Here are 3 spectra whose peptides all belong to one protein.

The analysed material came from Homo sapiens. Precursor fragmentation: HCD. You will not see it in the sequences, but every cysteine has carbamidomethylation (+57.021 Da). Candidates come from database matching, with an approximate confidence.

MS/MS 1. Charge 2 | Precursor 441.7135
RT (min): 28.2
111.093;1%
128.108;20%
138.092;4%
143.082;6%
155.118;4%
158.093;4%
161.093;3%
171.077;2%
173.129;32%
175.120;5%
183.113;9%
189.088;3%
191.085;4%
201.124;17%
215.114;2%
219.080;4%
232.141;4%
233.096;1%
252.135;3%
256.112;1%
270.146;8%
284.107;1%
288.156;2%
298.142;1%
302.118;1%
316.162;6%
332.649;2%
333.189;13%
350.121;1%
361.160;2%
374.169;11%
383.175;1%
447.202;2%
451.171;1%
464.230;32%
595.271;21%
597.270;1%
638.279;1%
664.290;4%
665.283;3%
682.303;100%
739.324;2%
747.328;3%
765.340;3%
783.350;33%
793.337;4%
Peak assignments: y(1) +R 175.120 | y(2) +G 232.141 | y(3) +T 333.189 | y(4) +M 464.230 | y(5) +M 595.271 | y(5)(2+) 298.142 | y(6) +S 682.303 | y(7) +T 783.350 | b(2) +VT 201.124 | b(3) +S 288.156 | y(1)-17 158.093 | y(2)-17 215.114 | y(3)-17 316.162 | y(4)-17 447.202 | y(6)-18 664.290 | y(6)-17 665.283 | y(6)-18(2+) 332.649 | y(7)-18 765.340 | y(7)-18(2+) 383.175 | b(2)-18 183.113 | b(3)-18 270.146 | a(2) 173.129 | TS-28 internal 161.093 | TS-18 internal 171.077 | TS internal 189.088 | SM-28 internal 191.085 | SM internal 219.080 | MT internal 233.096 | SMM internal 350.121 | TSMM internal 451.171
Peptide: VTSMMTGR 99%

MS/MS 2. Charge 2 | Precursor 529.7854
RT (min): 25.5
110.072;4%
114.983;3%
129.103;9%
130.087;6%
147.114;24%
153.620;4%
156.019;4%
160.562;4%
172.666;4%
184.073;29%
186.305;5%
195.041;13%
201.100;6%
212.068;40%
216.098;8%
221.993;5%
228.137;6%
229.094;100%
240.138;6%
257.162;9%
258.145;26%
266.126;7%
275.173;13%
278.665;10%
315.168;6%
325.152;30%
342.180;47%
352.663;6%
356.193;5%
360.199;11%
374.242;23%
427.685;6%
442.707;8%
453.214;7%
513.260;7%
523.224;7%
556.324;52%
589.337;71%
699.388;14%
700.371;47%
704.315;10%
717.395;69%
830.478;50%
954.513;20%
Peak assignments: y(1) +K 147.114 | y(2) +Q 275.173 | y(3) +V 374.242 | y(5) +SQ 589.337 | y(6) +Q 717.395 | y(7) +L 830.478 | b(2) +NN 229.094 | b(3) +L 342.180 | y(1)-18 129.103 | y(1)-17 130.087 | y(2)-18 257.162 | y(2)-17 258.145 | y(6)-18 699.388 | y(6)-17 700.371 | b(2)-17 212.068 | b(3)-17 325.152 | b(4)-17 453.214 | a(2) 201.100 | QS internal 216.098 | NL internal 228.137 | SQV internal 315.168 | NLQ internal 356.193
Peptide: NNLQSQVQK 99%

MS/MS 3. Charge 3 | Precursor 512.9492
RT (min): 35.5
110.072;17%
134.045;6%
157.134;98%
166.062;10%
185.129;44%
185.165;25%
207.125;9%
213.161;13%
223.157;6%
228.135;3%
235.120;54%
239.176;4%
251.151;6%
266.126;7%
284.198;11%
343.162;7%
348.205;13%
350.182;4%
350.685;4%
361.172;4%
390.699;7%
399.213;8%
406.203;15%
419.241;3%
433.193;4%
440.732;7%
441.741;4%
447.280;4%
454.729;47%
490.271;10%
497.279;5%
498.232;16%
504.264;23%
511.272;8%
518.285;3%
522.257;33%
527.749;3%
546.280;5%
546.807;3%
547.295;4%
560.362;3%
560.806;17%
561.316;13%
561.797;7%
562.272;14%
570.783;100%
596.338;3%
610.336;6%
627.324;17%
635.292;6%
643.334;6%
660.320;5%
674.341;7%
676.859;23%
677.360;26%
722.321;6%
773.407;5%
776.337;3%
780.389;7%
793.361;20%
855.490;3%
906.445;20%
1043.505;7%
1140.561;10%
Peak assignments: y(1) +D 134.045 | y(3) +QV 361.172 | y(4) +H 498.232 | y(5) +H 635.292 | y(6) +S 722.321 | y(7) +A 793.361 | y(8) +I 906.445 | y(9) +H 1043.505 | y(9)(2+) 522.257 | y(10) +P 1140.561 | y(10)(2+) 570.783 | y(11)(2+) +L 627.324 | y(12)(2+) +V 676.859 | b(2) +AL 185.129 | b(3) +V 284.198 | y(3)-18 343.162 | y(7)-17 776.337 | y(10)-17(2+) 562.272 | a(2) 157.134 | LV-28 internal 185.165 | PH-28 internal 207.125 | LV internal 213.161 | HI-28 internal 223.157 | QV internal 228.135 | PH internal 235.120 | HI internal 251.151 | HQ internal 266.126 | LPH internal 348.205 | PHIA internal 419.241 | ASHH internal 433.193 | PHIASH internal 643.334 | H immonium 110.072 | y(12)(2+) isotope 677.360
Peptide: ALVLPHIASHHQVD 99%

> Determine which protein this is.
Retrotransposon-derived protein PEG10 (PEG10, Q86TG7).

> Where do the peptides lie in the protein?
NNLQSQVQK (28-36), VTSMMTGR (121-128), ALVLPHIASHHQVD (256-269).

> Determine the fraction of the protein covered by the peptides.
covered=31; length=708 residues; coverage=4%